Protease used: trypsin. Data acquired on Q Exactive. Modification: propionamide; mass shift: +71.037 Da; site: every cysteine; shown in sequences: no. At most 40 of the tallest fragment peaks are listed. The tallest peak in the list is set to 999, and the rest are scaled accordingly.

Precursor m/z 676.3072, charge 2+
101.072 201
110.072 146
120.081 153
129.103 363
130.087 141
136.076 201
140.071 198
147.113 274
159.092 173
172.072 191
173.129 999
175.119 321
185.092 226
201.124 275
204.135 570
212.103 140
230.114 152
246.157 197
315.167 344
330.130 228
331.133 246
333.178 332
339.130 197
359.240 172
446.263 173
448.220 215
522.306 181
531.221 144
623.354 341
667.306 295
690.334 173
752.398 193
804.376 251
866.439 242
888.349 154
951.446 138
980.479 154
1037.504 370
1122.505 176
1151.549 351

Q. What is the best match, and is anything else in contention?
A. QTGNFNDEIEGK
ID confidence: almost certain

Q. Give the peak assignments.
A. 204.135 = y2+ | 129.103 = y1-H2O+ | 315.167 = y3-H2O+ | 333.178 = y3+ | 667.306 = p-H2O++ | 147.113 = y1+ | 804.376 = y7+ | 101.072 = a1+ | 1122.505 = y10+ | 446.263 = y4+ | 690.334 = y6+ | 888.349 = b8-H2O+ | 120.081 = Imm-F | 230.114 = b2+ | 531.221 = b5-NH3+ | 130.087 = y1-NH3+ | 212.103 = b2-H2O+ | 951.446 = y8+

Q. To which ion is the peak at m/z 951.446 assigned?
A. Identity of m/z 951.446: y8+ - the last 8 residues (FNDEIEGK), charge 1+.

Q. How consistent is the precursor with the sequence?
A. From the calculated m/z, 676.3099, an error of -3.9 ppm follows.

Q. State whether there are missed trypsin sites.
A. The peptide contains none.

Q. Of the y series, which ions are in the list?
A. y1, y2, y3, y4, y6, y7, y8 and y10.